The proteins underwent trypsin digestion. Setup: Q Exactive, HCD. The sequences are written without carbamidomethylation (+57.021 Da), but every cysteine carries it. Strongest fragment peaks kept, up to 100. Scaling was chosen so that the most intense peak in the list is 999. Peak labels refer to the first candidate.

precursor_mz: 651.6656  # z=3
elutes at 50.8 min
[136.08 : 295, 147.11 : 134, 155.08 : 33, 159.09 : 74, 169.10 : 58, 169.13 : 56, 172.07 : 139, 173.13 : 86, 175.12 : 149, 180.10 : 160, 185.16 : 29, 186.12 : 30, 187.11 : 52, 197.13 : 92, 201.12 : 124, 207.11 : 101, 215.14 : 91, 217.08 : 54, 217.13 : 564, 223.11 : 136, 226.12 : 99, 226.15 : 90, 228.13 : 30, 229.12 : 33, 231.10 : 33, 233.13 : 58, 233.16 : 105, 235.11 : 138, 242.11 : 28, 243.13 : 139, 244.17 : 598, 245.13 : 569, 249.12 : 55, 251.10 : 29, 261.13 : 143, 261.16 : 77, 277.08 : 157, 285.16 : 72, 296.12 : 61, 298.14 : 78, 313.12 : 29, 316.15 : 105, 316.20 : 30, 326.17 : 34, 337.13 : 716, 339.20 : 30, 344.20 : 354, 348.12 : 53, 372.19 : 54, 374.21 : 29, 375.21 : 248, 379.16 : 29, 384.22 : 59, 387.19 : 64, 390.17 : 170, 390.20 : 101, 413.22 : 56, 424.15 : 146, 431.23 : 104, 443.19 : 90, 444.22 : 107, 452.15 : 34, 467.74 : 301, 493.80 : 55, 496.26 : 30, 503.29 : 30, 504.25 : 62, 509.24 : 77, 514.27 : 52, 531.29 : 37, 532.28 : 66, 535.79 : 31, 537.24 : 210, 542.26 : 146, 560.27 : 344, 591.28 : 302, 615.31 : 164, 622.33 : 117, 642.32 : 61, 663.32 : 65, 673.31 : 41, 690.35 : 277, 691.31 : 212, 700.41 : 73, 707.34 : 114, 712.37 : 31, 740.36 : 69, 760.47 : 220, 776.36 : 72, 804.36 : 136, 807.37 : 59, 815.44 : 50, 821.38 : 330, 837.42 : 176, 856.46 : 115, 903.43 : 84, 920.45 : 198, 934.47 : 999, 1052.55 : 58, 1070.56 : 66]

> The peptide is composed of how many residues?
17 amino acid residues.

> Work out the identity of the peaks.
{"y8": 934.47, "y2": 244.17, "int. VPF": 344.20, "int. PFVSE": 560.27, "b7": 821.38, "y5": 591.28, "y8(2+)": 467.74, "y6": 690.35, "y3": 375.21, "int. PFVSEM": 691.31, "b4": 537.24, "b8": 920.45, "y7": 837.42, "b3": 390.17, "y11-17(2+)": 615.31, "int. M[Oxidation]EF": 424.15, "b2": 261.13, "b7-17": 804.36, "y1": 147.11, "b8-64": 856.46, "b6": 707.34, "int. VSE": 316.15, "int. PFVS": 431.23, "int. EFL": 390.20, "b2-64": 197.13, "y2-18": 226.15, "b8-17": 903.43, "int. VSE-18": 298.14, "a4": 509.24, "int. LGN": 285.16, "y4": 504.25, "int. LGNV": 384.22, "a2": 233.13, "int. EFL-18": 372.19, "int. SEM": 348.12, "b3-64": 326.17}

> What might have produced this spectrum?
1. LM[Oxidation]EFLGNVVPFVSEMPK [0.99]

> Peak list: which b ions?
b2, b3, b4, b6, b7 and b8.